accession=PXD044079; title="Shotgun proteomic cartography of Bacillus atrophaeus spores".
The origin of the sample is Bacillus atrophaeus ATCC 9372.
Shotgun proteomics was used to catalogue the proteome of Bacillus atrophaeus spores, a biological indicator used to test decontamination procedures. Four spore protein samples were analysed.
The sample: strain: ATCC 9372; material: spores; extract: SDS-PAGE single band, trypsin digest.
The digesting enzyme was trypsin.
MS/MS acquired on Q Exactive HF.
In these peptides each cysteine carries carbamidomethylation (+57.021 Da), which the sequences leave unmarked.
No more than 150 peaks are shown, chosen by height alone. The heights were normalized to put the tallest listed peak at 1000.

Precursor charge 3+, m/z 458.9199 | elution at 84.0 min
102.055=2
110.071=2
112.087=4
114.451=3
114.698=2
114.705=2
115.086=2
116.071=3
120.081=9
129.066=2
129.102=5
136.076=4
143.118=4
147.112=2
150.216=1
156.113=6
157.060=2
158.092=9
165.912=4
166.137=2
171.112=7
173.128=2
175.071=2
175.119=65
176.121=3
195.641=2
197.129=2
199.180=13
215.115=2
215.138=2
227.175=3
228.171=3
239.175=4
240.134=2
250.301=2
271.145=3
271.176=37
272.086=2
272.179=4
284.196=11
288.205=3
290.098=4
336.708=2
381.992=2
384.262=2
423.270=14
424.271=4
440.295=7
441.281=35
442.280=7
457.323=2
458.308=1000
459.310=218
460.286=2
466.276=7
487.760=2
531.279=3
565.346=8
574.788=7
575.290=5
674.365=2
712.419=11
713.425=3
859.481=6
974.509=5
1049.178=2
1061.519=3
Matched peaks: 112.087 (imm R-NH3) | 120.081 (imm F) | 136.076 (imm Y) | 157.060 (internal SS-H2O) | 158.092 (y1-NH3) | 175.071 (internal SS) | 175.119 (y1) | 176.121 (y1 isotope) | 199.180 (a2) | 227.175 (b2) | 272.086 (internal SSD-H2O) | 290.098 (internal SSD) | 466.276 (y3) | 487.760 (y7 2+) | 531.279 (y8 2+) | 565.346 (y4) | 574.788 (y9 2+) | 575.290 (y9 2+ isotope) | 712.419 (y5) | 713.425 (y5 isotope) | 859.481 (y6) | 974.509 (y7)
Top candidate: ILSSDFFVYKR (very high)
Modifications: none
Molecular formula: C66H99N15O17
Error: +2.6 ppm
Matched intensity: 11%
Backbone bonds with an ion: 8 of 10
Organism: Bacillus atrophaeus
Neutral mass: 1373.738 Da